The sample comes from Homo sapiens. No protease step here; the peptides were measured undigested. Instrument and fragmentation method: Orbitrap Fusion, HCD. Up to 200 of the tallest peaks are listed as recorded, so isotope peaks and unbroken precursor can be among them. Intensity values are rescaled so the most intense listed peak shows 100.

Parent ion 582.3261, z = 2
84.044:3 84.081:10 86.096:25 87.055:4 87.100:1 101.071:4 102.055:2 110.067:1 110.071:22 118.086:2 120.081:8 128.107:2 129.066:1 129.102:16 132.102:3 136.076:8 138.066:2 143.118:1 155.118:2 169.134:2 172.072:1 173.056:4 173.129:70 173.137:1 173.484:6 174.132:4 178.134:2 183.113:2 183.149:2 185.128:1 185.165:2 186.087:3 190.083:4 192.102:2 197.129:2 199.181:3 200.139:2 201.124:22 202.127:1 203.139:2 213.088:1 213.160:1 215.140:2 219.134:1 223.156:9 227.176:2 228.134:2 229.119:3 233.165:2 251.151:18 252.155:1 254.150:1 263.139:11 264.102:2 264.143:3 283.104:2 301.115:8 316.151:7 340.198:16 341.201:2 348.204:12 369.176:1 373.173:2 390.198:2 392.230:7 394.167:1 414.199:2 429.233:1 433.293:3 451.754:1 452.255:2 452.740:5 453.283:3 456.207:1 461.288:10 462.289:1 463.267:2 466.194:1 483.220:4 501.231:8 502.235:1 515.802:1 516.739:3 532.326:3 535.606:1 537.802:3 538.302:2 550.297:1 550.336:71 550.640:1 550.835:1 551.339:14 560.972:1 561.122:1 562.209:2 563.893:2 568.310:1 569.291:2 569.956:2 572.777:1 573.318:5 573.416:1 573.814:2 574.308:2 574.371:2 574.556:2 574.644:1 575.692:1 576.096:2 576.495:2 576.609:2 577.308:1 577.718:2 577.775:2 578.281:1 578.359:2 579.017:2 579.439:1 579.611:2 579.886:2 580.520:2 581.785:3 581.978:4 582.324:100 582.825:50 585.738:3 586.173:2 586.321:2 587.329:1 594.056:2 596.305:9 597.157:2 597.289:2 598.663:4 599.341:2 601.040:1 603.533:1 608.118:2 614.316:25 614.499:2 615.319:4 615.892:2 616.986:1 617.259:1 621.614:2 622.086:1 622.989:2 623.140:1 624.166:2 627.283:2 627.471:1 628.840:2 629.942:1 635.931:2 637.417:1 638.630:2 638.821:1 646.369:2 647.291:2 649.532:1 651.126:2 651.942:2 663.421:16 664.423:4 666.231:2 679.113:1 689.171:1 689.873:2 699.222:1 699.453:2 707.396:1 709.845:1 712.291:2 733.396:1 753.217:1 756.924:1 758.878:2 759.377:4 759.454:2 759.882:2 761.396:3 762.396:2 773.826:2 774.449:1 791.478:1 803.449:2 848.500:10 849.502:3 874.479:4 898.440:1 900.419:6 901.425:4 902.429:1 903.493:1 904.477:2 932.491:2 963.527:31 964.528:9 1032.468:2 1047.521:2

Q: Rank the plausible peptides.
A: SLDGQIPLHLA
P(correct): 0.99
Alternatives: nothing close

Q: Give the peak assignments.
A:
precursor²⁺: 582.324
y5: 550.336
a2: 173.129
precursor²⁺ M+1: 582.825
y9: 963.527
imm. L/I: 86.096
b6: 614.316
imm. H: 110.071
b2: 201.124
int(LH): 251.151
y6: 663.421
y3: 340.198
y5 M+1: 551.339
int(PLH): 348.204
int(IPLH): 461.288
y8: 848.500
y9 M+1: 964.528
int(LH-CO): 223.156
b6-H2O: 596.305
b5: 501.231
int(DGQ): 301.115
b3: 316.151
precursor-H2O²⁺: 573.318
b5-H2O: 483.220
imm. Q: 101.071
int(DG): 173.056
b6 M+1: 615.319
a2 M+1: 174.132
y6 M+1: 664.423
imm. Q-NH3: 84.044
int(LD): 229.119
int(GQ): 186.087
y8 M+1: 849.502
b10²⁺: 537.802
y4: 453.283
b10²⁺ M+1: 538.302
a6: 586.321
int(LDGQ): 414.199
b2-H2O: 183.113
b6-NH3: 597.289
y2: 203.139
b4: 373.173
y3 M+1: 341.201
imm. L/I M+1: 87.100
int(LH) M+1: 252.155
b5 M+1: 502.235
b2 M+1: 202.127
int(IPLH) M+1: 462.289
y7-NH3: 774.449
a6 M+1: 587.329
y2-H2O: 185.128
y7: 791.478

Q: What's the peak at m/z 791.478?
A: The ion y7 accounts for m/z 791.478: the last 7 residues (QIPLHLA), charge 1+.